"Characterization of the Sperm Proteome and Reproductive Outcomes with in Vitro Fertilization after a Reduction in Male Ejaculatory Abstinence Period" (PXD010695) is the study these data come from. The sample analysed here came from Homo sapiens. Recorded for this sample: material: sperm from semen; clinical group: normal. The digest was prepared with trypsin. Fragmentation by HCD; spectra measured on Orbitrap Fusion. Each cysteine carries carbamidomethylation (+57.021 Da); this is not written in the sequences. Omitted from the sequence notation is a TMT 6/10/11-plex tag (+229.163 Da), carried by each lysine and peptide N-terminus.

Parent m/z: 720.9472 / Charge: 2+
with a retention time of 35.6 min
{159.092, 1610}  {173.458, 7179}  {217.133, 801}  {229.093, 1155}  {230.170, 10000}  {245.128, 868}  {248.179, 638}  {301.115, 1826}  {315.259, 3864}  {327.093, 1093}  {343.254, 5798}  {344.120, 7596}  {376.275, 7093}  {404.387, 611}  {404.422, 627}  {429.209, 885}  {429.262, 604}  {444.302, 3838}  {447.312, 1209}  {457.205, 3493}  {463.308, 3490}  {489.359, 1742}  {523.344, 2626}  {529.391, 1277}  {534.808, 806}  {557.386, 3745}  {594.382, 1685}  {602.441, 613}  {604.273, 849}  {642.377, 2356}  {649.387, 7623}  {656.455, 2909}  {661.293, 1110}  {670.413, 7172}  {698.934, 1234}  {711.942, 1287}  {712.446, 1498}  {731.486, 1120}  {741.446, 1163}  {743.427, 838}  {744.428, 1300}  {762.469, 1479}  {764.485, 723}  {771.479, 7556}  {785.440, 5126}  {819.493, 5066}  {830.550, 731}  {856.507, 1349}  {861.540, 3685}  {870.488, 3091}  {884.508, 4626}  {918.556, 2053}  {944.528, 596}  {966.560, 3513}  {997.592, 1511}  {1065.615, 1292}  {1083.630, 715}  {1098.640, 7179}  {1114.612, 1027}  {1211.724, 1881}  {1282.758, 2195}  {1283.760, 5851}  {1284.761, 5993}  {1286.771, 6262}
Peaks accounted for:
ion	m/z
tag ion	230.170
b5+	771.479
y7+	1098.640
y3+	670.413
y1+	376.275
b1+	343.254
y4+	785.440
y5+	884.508
a1+	315.259
b2+	444.302
b3+	557.386
b4+	656.455
y2+	523.344
b6+	918.556
y6+	997.592
precursor-H2O++ isotope	712.446
b7+	1065.615
precursor-H2O++	711.942
a3+	529.391
Peptide matches:
1) ITIVDFFK, 99%
PTMs: only the fixed ones
Elemental formula: C65[13C]8H115N11[15N]2O16
Precursor error: +0.3 ppm
Backbone bonds with an ion: 7 of 7
Protein: Leucine-rich repeat-containing protein 74A (LRRC74A, Q0VAA2)
Protein positions: 425-432
Organism: Homo sapiens
Precursor neutral mass: 1439.880 Da
Probably mixed in: AAGVNVEPFWPGLFAK, 3+, precursor 721.08. Ions: y2+ 447.312, y3+ 594.382, b5+ 642.377, b6+ 741.446, y5+ 764.485, y6+ 861.540, b7+ 870.488, b9+ 1114.612